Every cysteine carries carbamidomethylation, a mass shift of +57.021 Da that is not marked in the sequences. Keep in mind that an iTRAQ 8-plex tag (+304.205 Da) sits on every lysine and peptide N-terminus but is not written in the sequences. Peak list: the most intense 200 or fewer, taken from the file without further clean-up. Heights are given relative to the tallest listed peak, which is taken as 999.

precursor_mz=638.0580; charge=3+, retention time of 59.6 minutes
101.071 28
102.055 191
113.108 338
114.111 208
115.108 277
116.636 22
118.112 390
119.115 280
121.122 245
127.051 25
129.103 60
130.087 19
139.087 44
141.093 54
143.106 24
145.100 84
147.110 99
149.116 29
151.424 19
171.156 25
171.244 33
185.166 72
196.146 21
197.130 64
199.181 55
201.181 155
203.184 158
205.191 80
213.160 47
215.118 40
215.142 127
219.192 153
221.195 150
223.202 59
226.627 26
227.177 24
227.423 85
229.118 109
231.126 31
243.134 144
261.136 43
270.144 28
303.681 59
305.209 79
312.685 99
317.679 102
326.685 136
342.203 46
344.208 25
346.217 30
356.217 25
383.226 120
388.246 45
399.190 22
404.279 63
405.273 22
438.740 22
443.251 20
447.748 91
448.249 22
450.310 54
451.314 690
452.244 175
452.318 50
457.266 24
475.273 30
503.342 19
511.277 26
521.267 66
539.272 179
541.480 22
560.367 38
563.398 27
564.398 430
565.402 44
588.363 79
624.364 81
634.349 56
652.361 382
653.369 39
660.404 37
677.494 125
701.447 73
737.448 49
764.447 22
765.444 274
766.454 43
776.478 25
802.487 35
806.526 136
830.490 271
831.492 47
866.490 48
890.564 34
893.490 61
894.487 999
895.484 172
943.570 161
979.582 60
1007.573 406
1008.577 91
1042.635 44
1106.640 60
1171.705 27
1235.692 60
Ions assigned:
451.314 y1+
564.398 y2+
677.494 y3+
806.526 y4+
452.244 b1+
539.272 b2+
652.361 b3+
765.444 b4+
894.487 b5+
1007.573 b6+
1106.640 b7+
1235.692 b8+
521.267 b2-H2O+
588.363 b3-CH4SO+
634.349 b3-H2O+
701.447 b4-CH4SO+
830.490 b5-CH4SO+
943.570 b6-CH4SO+
1042.635 b7-CH4SO+
511.277 a2+
624.364 a3+
737.448 a4+
866.490 a5+
979.582 a6+
185.166 internal LV-CO
213.160 internal LV
229.118 internal VE
243.134 internal LE
342.203 internal ELV
356.217 internal LLE
443.251 internal SLLE
102.055 Imm-E
305.209 intact tag
113.108 tag reporter
114.111 tag reporter
115.108 tag reporter
118.112 tag reporter
119.115 tag reporter
121.122 tag reporter
452.318 y1+ isotope
565.402 y2+ isotope
653.369 b3+ isotope
766.454 b4+ isotope
831.492 b5-CH4SO+ isotope
895.484 b5+ isotope
1008.577 b6+ isotope
Peptide: M(ox)SLLELVEILK - very high, 99%
Modifications: oxidation on M1
Mass error: -2.8 ppm
Backbone bonds with an ion: 10 of 10
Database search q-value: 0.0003
Measured neutral mass: 1911.152 Da

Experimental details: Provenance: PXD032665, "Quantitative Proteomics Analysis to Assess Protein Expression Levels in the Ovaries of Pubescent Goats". Source species: Capra hircus. Conditions of this sample: strain: Anhui white goat; material: ovary; itraq mix: prepubertal and pubertal ovaries. Cleaved with trypsin. The spectra were recorded on Q Exactive HF.